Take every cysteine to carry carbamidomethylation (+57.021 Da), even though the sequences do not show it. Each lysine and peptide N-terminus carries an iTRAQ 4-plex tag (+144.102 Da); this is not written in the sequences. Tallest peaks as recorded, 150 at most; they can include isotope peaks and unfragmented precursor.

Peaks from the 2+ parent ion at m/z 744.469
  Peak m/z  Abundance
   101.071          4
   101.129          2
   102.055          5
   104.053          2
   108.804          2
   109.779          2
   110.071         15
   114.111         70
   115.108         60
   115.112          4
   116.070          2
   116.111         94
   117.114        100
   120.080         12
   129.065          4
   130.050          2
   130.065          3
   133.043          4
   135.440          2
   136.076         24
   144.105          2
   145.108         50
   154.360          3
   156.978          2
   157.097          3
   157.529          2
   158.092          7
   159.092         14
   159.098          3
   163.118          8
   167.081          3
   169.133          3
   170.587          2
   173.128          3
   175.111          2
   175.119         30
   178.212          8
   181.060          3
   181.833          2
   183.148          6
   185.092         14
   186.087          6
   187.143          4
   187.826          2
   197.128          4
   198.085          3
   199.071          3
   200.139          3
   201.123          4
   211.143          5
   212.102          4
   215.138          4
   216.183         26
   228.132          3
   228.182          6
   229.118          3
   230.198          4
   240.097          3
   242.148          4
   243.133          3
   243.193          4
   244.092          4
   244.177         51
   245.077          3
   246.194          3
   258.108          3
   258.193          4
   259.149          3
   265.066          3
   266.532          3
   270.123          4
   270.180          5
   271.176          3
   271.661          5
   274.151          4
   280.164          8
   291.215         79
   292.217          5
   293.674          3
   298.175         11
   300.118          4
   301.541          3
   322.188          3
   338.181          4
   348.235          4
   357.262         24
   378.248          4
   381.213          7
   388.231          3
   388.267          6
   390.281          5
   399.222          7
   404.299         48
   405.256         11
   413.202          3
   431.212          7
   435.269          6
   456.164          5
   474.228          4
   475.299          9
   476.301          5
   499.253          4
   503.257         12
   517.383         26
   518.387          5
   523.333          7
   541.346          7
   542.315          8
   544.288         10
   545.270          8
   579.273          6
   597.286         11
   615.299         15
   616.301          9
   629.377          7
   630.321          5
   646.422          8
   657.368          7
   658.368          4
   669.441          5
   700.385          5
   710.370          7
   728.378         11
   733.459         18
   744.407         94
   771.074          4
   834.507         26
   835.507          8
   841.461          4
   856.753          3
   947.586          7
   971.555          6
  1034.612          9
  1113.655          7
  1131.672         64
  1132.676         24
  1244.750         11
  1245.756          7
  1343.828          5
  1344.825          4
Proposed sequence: VLPSITSEILK - 99%
PTMs: only the fixed ones | Calculated mass: 1486.9214 Da | Share of listed intensity explained: 63% | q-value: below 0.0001 | Taxon: Mus musculus | Order not shown by the fragments: none
Labelled peaks: 102.06 = immonium E; 114.11 = tag reporter; 115.11 = tag reporter; 115.11 = tag reporter; 116.11 = tag reporter; 117.11 = tag reporter; 145.11 = whole tag; 157.10 = int(PS-CO); 167.08 = int(PS-H2O); 173.13 = int(SI-CO); 183.15 = int(LP-CO); 185.09 = int(PS); 187.14 = int(IT-CO); 197.13 = int(IT-H2O); 201.12 = int(SI); 211.14 = int(LP); 215.14 = int(IT); 216.18 = a(1); 243.13 = int(EI); 244.18 = b(1); 280.16 = int(LPS-H2O); 291.22 = y(1); 292.22 = y(1) iso1; 298.18 = int(LPS); 357.26 = b(2); 399.22 = int(PSIT); 404.30 = y(2); 431.21 = int(ITSE); 517.38 = y(3); 518.39 = y(3) iso1; 523.33 = b(4)-H2O; 541.35 = b(4); 615.30 = int(PSITSE); 616.30 = int(PSITSE) iso1; 646.42 = y(4); 733.46 = y(5); 834.51 = y(6); 835.51 = y(6) iso1; 947.59 = y(7); 971.56 = b(8); 1034.61 = y(8); 1113.66 = y(9)-H2O; 1131.67 = y(9); 1132.68 = y(9) iso1; 1244.75 = y(10); 1245.76 = y(10) iso1

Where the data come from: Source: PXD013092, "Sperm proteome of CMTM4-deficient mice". Organism(s): Mus musculus. Conditions of this sample: material: sperm; itraq mix: Cmtm4 knockout and wild type. The proteins were cleaved with trypsin. What were the spectra measured on? Q Exactive.